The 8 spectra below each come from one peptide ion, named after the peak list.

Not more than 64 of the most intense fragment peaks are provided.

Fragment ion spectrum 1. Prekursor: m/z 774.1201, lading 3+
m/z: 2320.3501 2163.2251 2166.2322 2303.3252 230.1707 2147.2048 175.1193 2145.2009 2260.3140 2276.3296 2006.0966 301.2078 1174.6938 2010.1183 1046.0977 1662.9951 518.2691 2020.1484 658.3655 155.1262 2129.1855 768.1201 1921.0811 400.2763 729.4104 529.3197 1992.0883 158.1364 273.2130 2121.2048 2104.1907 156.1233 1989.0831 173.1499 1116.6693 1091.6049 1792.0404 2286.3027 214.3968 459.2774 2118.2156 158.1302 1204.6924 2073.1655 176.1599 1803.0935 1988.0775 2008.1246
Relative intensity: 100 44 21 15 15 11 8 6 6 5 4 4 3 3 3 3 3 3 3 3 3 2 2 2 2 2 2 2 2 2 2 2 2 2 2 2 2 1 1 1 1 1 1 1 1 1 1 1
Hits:
1) [TMT6plex]-AVEETK[TMT6plex]LSK[TMT6plex]ENQTR (fairly high)
Formula: C91[13C]12H177N24[15N]3O32
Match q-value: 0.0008
Ion assignments: p 2320.3501, cleaved tag 230.1707, y1 175.1193, b1 301.2078, y10 1662.9951, y4 518.2691, y13 2020.1484, b4 658.3655, p-H2O 3+ 768.1201, y12 1921.0811, b2 400.2763, b3 529.3197, a1 273.2130, b6 1116.6693, y7 1091.6049, y11 1792.0404, y8 1204.6924, b10 1803.0935

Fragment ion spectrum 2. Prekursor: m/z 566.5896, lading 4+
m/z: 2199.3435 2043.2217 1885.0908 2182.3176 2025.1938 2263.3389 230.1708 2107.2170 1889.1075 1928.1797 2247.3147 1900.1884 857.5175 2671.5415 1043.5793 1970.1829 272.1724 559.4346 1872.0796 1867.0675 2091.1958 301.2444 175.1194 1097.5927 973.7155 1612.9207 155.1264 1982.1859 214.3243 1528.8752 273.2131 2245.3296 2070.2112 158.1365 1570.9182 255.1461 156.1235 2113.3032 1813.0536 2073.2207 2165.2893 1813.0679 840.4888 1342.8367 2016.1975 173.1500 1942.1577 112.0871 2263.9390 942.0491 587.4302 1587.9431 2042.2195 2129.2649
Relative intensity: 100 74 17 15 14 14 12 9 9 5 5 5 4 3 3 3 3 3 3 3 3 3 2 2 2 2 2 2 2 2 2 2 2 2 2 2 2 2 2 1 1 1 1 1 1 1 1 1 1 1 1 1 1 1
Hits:
1) [TMT6plex]-K[TMT6plex]M[Oxidation]K[TMT6plex]EGENNK[TMT6plex]PR (fairly high)
Formula: C86[13C]16H175N23[15N]4O27S
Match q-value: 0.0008
Ion assignments: p 2263.3389, cleaved tag 230.1708, b9-CH4SO 1928.1797, y5 857.5175, y7 1043.5793, y2 272.1724, a1 559.4346, y1 175.1194, y10-CH4SO 1612.9207, b8-CH4SO 1570.9182, y2-NH3 255.1461, y5-NH3 840.4888, b6-CH4SO 1342.8367, imm R-NH3 112.0871, b1 587.4302

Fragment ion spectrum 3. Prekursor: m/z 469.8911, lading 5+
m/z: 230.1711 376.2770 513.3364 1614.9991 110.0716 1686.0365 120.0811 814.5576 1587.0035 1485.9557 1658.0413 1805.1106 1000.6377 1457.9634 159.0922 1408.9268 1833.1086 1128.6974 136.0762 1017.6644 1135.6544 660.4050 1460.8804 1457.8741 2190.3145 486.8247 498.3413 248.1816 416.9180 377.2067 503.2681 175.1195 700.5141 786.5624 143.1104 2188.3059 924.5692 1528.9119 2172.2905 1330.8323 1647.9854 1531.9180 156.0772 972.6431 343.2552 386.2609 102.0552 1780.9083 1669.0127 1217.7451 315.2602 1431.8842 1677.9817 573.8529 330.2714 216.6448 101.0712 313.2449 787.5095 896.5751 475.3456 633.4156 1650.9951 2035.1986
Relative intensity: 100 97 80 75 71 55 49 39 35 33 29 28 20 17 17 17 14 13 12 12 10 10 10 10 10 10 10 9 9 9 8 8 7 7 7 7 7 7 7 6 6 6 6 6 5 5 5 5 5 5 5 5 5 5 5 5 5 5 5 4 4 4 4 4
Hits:
1) [TMT6plex]-IK[TMT6plex]NWQK[TMT6plex]EAFHK[TMT6plex] (high)
Formula: C99[13C]16H181N23[15N]4O24
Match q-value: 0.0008
Ion assignments: cleaved tag 230.1711, y1 376.2770, y2 513.3364, b7 1614.9991, imm H 110.0716, b8 1686.0365, imm F 120.0811, b3 814.5576, a7 1587.0035, b6 1485.9557, a8 1658.0413, a9 1805.1106, b4 1000.6377, a6 1457.9634, imm W 159.0922, b9 1833.1086, b5 1128.6974, y3 660.4050, b2 700.5141, a3 786.5624, a4 972.6431, b1 343.2552, imm E 102.0552, b8-NH3 1669.0127, y6 1217.7451, a1 315.2602, imm Q 101.0712

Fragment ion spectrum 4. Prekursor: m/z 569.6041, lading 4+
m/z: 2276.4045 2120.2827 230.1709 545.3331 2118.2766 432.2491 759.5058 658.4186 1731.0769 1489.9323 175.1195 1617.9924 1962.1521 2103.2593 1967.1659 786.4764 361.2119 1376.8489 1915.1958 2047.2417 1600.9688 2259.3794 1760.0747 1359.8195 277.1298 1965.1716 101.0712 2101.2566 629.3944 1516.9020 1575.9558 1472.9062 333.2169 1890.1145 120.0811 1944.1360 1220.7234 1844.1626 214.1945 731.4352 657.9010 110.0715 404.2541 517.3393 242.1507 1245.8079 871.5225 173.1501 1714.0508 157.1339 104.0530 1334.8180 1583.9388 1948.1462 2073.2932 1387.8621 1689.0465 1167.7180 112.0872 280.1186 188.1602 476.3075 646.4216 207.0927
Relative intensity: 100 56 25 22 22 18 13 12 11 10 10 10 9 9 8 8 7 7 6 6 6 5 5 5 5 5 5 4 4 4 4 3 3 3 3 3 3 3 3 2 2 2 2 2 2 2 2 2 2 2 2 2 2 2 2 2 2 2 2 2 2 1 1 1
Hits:
1) [TMT6plex]-MAILQIMK[TMT6plex]ELNK[TMT6plex]R (high)
Formula: C93[13C]12H186N23[15N]3O24S2
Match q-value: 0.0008
Ion assignments: cleaved tag 230.1709, b3 545.3331, b2 432.2491, y4 759.5058, b4 658.4186, y10 1731.0769, y8 1489.9323, y1 175.1195, y9 1617.9924, b5 786.4764, b1 361.2119, y7 1376.8489, y12 1915.1958, y9-NH3 1600.9688, y7-NH3 1359.8195, imm Q 101.0712, y3-NH3 629.3944, b9 1516.9020, y8-NH3 1472.9062, a1 333.2169, y11 1844.1626, internal-IMK[TMT6plex]E 731.4352, a2 404.2541, a3 517.3393, y6 1245.8079, y5-NH3 871.5225, y10-NH3 1714.0508, imm M 104.0530, b8 1387.8621, imm R-NH3 112.0872, y3 646.4216

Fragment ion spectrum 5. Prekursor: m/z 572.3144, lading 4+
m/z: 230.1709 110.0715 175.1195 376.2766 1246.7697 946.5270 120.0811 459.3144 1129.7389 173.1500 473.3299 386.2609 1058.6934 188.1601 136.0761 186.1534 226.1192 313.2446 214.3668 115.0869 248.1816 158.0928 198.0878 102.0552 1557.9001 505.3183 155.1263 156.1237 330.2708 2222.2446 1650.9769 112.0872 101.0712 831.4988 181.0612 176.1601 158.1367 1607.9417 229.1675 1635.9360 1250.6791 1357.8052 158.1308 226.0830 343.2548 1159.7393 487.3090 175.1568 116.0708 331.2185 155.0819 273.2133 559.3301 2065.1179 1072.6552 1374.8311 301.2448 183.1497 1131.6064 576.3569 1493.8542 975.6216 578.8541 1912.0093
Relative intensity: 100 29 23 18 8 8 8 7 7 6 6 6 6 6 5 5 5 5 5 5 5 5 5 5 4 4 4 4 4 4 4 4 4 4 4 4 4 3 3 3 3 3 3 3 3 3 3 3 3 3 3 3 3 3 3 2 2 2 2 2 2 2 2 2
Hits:
1) [TMT6plex]-EK[TMT6plex]DDANFK[TMT6plex]LM[Oxidation]SER (fairly high)
Formula: C90[13C]12H167N22[15N]3O31S
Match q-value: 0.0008
Ion assignments: cleaved tag 230.1709, y1 175.1195, b4 946.5270, imm F 120.0811, y1-NH3 158.0928, imm E 102.0552, imm R-NH3 112.0872, b3 831.4988, a8 1607.9417, b8 1635.9360, a1 331.2185, b6 1131.6064

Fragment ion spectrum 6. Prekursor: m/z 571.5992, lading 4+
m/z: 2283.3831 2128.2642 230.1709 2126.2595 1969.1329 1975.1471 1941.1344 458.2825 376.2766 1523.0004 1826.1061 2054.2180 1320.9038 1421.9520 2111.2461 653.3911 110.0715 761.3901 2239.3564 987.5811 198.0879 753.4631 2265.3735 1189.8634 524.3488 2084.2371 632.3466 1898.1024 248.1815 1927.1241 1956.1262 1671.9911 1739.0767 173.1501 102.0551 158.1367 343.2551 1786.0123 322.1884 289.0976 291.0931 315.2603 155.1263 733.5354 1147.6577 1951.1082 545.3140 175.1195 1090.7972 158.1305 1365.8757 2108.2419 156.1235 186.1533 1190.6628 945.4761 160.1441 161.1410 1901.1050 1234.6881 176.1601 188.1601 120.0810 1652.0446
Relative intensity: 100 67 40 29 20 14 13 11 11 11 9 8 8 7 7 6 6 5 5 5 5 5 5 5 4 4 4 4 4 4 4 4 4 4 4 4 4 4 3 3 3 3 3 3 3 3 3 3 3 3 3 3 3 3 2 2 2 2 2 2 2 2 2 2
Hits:
1) [TMT6plex]-LDSSETTMVK[TMT6plex]K[TMT6plex]K[TMT6plex] (high)
Formula: C89[13C]16H183N19[15N]4O29S
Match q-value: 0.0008
Ion assignments: p 2283.3831, cleaved tag 230.1709, y11 1941.1344, b2 458.2825, y1 376.2766, y7 1523.0004, y10 1826.1061, y5 1320.9038, y6 1421.9520, b5 761.3901, y4 1189.8634, b4 632.3466, y9 1739.0767, imm E 102.0551, b1 343.2551, a1 315.2603, y2 733.5354, b3 545.3140, y3 1090.7972, b7-H2O 945.4761, y8 1652.0446

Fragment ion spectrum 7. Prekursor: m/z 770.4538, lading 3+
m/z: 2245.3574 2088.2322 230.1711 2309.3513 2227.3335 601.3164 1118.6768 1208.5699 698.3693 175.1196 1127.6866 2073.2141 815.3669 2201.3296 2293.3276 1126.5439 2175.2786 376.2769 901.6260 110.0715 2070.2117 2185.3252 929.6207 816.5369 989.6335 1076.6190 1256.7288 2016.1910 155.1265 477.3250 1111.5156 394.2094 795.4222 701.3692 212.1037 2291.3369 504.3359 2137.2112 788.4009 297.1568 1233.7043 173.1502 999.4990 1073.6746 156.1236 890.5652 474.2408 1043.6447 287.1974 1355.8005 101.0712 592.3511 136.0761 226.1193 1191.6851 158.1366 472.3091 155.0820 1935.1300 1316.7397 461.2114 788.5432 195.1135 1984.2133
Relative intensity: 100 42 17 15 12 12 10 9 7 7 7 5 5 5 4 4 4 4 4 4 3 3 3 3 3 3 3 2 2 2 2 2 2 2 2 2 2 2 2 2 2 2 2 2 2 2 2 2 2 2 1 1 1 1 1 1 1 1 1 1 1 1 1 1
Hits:
1) [TMT6plex]-GTK[TMT6plex]ALM[Oxidation]DEVVK[TMT6plex]ATSR (fairly high)
Formula: C91[13C]12H180N23[15N]3O30S
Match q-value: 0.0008
Ion assignments: cleaved tag 230.1711, p 2309.3513, y8 1118.6768, y1 175.1196, b7-CH4SO 1127.6866, a5 901.6260, b5 929.6207, b4 816.5369, y7 989.6335, b8-CH4SO 1256.7288, y9 1233.7043, y6 890.5652, b9-CH4SO 1355.8005, b7 1191.6851, y10-CH4SO 1316.7397, a4 788.5432, b13-CH4SO 1984.2133

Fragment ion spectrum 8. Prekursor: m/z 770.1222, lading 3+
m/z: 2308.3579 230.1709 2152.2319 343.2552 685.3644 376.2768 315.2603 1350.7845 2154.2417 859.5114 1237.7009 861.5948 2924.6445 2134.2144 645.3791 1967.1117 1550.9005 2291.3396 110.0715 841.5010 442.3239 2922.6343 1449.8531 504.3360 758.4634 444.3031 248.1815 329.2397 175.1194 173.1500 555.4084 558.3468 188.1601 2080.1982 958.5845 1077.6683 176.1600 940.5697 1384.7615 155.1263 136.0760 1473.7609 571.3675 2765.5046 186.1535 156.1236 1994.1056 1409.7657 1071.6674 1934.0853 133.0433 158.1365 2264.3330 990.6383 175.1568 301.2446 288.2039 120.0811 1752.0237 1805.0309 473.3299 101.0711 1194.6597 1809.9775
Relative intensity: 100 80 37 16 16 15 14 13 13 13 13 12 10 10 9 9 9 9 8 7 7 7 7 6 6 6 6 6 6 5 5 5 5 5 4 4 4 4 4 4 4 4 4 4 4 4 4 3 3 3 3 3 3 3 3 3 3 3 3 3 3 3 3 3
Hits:
1) [TMT6plex]-ITNSLTVLC[Carbamidomethyl]SEK[TMT6plex]QK[TMT6plex] (high)
Formula: C92[13C]12H181N22[15N]3O30S
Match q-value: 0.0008
Ion assignments: p 2308.3579, cleaved tag 230.1709, b1 343.2552, y1 376.2768, a1 315.2603, y7 1350.7845, b6 859.5114, y6 1237.7009, y3 861.5948, b4 645.3791, y9 1550.9005, b6-H2O 841.5010, y8 1449.8531, y2 504.3360, b5 758.4634, b2 444.3031, b3 558.3468, b7 958.5845, y5 1077.6683, b7-H2O 940.5697, b8 1071.6674, imm C(cam) 133.0433, y4 990.6383, b12 1805.0309, imm Q 101.0711

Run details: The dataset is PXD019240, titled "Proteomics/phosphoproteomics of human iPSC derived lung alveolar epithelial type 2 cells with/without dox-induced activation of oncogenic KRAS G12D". Origin (species): Homo sapiens. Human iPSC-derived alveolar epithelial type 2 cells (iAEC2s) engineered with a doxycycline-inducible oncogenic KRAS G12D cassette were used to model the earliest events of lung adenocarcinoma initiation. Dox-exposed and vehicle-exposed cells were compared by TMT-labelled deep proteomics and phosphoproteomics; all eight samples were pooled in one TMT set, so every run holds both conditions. Protease used: trypsin. The measurements were made on Q Exactive HF-X. The peak lists were processed by MaxQuant, which moves fragments of known charge to their 1+ m/z.